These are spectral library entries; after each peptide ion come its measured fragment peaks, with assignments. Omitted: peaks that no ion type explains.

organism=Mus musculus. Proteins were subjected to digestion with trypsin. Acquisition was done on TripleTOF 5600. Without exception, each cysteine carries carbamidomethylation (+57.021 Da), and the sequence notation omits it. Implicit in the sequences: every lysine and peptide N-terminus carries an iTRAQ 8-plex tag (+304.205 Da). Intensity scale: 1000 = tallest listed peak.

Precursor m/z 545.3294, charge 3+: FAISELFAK
[305.213,464] whole tag | [451.321,1000] y1 | [452.283,825] b1 | [522.351,536] y2 | [523.310,643] b2
[636.405,393] b3 | [669.435,483] y3 | [705.422,547] b4-H2O | [852.463,536] b5 | [965.551,538] b6
Estimated probability: 99%

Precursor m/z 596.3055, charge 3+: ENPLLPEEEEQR
[158.093,25] y1-NH3 | [175.121,78] y1 | [199.109,70] internal PE-CO | [227.102,65] internal PE | [241.082,41] internal EE-H2O
[259.093,32] internal EE | [286.153,32] y2-NH3 | [303.178,97] y2 | [356.146,38] internal PEE | [432.224,51] y3
[434.254,206] b1 | [458.704,24] y7 2+ | [485.187,25] internal PEEE | [520.297,59] a2 | [531.271,44] b2-NH3
[548.295,1000] b2 | [561.261,46] y4 | [645.349,77] b3 | [690.297,115] y5 | [730.436,72] a4
[758.431,162] b4 | [801.337,30] y6-H2O | [819.348,129] y6 | [871.507,28] b5 | [899.377,23] y7-NH3
[916.400,558] y7 | [1029.484,53] y8
Estimated probability: 99%